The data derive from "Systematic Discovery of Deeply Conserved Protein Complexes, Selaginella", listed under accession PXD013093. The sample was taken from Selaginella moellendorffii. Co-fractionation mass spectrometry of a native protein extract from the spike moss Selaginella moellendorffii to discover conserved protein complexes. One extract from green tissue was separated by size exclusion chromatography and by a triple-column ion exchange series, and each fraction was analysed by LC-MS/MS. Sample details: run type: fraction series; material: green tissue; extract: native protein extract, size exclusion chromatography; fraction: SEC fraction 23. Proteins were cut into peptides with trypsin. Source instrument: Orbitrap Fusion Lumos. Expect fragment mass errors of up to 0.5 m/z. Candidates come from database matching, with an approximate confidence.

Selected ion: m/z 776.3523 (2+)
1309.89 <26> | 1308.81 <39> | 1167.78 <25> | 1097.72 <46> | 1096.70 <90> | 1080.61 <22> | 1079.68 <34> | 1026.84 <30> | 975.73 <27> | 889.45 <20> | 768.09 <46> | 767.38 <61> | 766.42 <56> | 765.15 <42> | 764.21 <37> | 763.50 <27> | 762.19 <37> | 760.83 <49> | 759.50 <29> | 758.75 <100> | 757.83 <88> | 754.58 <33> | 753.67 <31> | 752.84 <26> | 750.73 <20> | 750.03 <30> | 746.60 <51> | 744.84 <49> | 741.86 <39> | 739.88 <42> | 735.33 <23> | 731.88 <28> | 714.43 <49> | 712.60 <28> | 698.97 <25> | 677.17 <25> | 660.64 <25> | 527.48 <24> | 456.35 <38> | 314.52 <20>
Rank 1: GAAANAGM(ox)M(ox)FAAPDPK (99%)
Molecular formula: C65H102N18O22S2 | Calculated mass: 1550.6857 Da | Explained intensity: 28% | Backbone bonds with an ion: 7 of 15 | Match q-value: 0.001 | Protein: Calcium load-activated calcium channel (SELMODRAFT_74617, D8QQT5) | Precursor neutral mass: 1550.690 Da | Stretches of unproven order: G1-A2, A4-N5, G7-M8, M9-A11, A12-D14, P15-K16
Peak labels: {"527.48": "y5", "1096.70": "y10", "1167.78": "y11", "677.17": "y13 2+", "712.60": "y14 2+", "660.64": "b8", "1308.81": "b14", "456.35": "y4 or b6", "767.38": "precursor-H2O 2+", "1097.72": "y10 isotope", "1309.89": "b14 isotope"}